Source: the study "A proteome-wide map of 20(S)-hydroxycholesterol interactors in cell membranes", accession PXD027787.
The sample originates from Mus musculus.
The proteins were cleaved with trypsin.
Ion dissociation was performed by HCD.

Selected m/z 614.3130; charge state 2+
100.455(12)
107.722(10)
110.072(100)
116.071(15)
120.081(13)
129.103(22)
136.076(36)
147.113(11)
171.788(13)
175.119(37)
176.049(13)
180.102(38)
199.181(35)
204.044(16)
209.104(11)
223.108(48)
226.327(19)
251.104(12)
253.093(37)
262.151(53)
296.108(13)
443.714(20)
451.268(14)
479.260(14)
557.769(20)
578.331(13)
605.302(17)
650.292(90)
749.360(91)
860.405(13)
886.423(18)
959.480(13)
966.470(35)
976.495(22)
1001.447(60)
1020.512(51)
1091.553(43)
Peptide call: LLDHVC[Carbamidomethyl]VESR - high, 99%
Elemental formula: C51H86N16O17S; Precursor mass error: +3.0 ppm; Explained intensity: 59%; Backbone bonds with an ion: 7 of 9; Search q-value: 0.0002; Taxon: Mus musculus; Order taken from the database: C6-E8
Interpreted peaks: {"immonium H": 110.072, "y1+": 175.119, "a2+": 199.181, "internal DH": 253.093, "y2+": 262.151, "y7++": 443.714, "a4+": 451.268, "b4+": 479.260, "y9++": 557.769, "b5+": 578.331, "precursor-H2O++": 605.302, "y5+": 650.292, "y6+": 749.360, "y7+": 886.423, "b8+": 966.470, "y8+": 1001.447}